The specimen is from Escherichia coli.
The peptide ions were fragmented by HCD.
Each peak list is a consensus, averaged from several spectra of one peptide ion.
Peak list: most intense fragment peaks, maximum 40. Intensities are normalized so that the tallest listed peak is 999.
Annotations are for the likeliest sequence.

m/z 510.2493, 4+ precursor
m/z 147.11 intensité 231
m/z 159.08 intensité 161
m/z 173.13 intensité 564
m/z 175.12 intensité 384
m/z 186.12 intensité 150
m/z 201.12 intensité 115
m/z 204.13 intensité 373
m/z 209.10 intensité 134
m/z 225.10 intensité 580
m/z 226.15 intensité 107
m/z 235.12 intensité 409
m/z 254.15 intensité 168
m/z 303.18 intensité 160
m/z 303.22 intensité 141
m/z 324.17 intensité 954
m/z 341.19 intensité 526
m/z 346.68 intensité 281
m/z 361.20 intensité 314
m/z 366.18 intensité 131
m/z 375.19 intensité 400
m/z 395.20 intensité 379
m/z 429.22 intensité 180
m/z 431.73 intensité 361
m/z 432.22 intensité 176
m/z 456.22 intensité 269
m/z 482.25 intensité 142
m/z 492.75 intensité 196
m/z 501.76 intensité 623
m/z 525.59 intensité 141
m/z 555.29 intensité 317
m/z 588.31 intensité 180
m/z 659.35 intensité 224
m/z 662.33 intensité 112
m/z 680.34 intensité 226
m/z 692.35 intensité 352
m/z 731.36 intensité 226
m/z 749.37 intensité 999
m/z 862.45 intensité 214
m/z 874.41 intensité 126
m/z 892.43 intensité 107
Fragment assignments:
147.11  y1
159.08  GT internal
186.12  y2-H2O
204.13  y2
226.15  KP internal
324.17  y3-NH3
341.19  y3
346.68  y6 2+
366.18  y7-H2O 2+
375.19  y7 2+
431.73  y8 2+
456.22  y4
501.76  y10-H2O 2+
555.29  y5
692.35  y6
731.36  y7-H2O
749.37  y7
862.45  y8
Leading candidate: TKPH(ph)VN(hex)VGTIGHVDHGK (0.99)
Mods: phosphorylation on H4 and a hexose on N6
Stretches of unproven order: T1-T9